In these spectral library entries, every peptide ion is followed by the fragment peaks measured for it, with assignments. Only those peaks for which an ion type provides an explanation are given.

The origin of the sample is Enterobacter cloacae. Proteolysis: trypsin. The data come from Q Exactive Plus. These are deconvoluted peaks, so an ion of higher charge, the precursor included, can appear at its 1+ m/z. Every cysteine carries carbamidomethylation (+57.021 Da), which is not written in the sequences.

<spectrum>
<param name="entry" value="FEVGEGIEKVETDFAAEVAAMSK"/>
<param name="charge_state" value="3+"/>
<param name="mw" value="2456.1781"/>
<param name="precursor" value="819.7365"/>
<mzs>201.124 215.139 229.119 234.145 243.134 249.124 277.119 334.140 365.186 376.187 436.224 507.260 606.329 735.371 806.407 861.404 877.444 1024.516 1032.508 1139.544 1217.605 1240.588 1369.629 1433.681 1468.698 1596.796 1895.944 2024.991 2082.009 2163.076 2181.077</mzs>
<intensities>115 336 88 138 489 578 999 49 161 92 209 255 265 275 574 55 375 219 68 164 71 223 298 95 194 102 167 77 484 76 537</intensities>
<ann>"EV-CO internal" "IE-CO internal" "EV internal" "y_2" "IE internal" "a_2" "b_2" "DFA internal" "y_3" "b_3" "y_4" "y_5" "y_6" "y_7" "y_8" "b_8" "y_9" "y_10" "y_20-H2O++" "y_11" "b_11" "y_12" "y_13" "b_13" "y_14" "y_15" "y_18" "y_19" "y_20" "y_21-H2O" "y_21"</ann>
</spectrum>
Conf.: almost certain, 99%

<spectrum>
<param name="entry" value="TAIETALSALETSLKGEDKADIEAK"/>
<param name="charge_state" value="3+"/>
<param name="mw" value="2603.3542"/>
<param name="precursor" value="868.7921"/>
<mzs>215.140 218.150 243.134 286.177 329.182 344.183 347.193 397.209 415.220 460.278 569.295 587.307 646.336 774.438 889.462 1000.526 1057.519 1075.528 1086.568 1186.592 1203.624 1504.790 1615.824 1633.832 1746.912 1817.957 1904.984 2018.068 2089.104 2173.139 2190.154 2301.186 2319.198 2432.278</mzs>
<intensities>93 68 122 151 45 47 55 51 111 110 84 73 46 88 63 45 57 236 189 256 77 192 46 186 228 269 830 696 608 129 999 243 982 329</intensities>
<ann>"IE-CO internal" "y_2" "IE internal" "b_3" "y_3-H2O" "IET internal" "y_3" "b_4-H2O" "b_4" "y_4" "b_6-H2O" "b_6" "y_6" "y_7" "y_8" "y_19-H2O++" "y_10-H2O" "y_10" "y_21-H2O++" "y_11-NH3" "y_11" "y_14" "y_15-H2O" "y_15" "y_16" "y_17" "y_18" "y_19" "y_20" "y_21-NH3" "y_21" "y_22-H2O" "y_22" "y_23"</ann>
</spectrum>
Conf.: almost certain, 99%